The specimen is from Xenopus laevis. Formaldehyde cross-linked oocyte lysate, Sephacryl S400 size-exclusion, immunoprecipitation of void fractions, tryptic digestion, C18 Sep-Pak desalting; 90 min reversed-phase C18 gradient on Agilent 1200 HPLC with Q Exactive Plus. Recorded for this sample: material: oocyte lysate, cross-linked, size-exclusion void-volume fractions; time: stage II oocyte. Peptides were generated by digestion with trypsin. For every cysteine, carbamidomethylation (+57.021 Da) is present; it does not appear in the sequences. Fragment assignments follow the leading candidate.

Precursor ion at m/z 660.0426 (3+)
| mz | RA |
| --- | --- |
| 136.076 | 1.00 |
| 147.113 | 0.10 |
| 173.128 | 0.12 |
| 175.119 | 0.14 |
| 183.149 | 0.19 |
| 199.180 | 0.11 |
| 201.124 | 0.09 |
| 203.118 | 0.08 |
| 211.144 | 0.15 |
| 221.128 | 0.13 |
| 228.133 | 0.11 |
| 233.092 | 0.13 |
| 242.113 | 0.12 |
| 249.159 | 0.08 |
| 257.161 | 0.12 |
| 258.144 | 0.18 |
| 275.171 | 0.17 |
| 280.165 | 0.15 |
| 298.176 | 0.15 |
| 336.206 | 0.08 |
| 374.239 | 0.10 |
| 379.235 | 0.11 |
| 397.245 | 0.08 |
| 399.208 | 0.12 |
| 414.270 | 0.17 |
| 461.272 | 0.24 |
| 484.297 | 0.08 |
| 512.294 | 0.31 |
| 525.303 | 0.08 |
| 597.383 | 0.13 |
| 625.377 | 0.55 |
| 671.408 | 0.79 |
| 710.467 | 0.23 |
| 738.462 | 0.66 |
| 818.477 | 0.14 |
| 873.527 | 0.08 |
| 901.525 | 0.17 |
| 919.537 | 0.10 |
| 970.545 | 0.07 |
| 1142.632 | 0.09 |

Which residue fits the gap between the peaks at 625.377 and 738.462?
gap=113.085; residue=leucine or isoleucine (L/I); residue mass=113.084

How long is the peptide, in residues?
The peptide is 17 residues long.

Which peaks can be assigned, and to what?
136.076 is imm. Y | 147.113 is y1 | 173.128 is LS-CO internal | 183.149 is PL-CO internal | 201.124 is LS internal | 211.144 is PL internal | 228.133 is VQ internal | 257.161 is y2-H2O | 258.144 is y2-NH3 | 275.171 is y2 | 280.165 is PLS-H2O internal | 298.176 is PLS internal | 336.206 is y6++ | 374.239 is y3 | 397.245 is PLSV internal | 399.208 is b3 | 461.272 is y4 | 484.297 is a4 | 512.294 is b4 | 525.303 is PLSVQ internal | 597.383 is a5 | 625.377 is b5 | 671.408 is y6 | 710.467 is a6 | 738.462 is b6 | 818.477 is y7 | 873.527 is a7 | 901.525 is b7 | 970.545 is b8-H2O | 1142.632 is b10-H2O

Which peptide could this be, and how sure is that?
1. NRQILLYSATFPLSVQK - 99%

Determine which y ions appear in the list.
y1, y2, y3, y4, y6 and y7.

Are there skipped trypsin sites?
missed=1; after R2.

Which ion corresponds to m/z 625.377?
The signal at m/z 625.377 is annotated b5: the first 5 residues (NRQIL), charge 1+.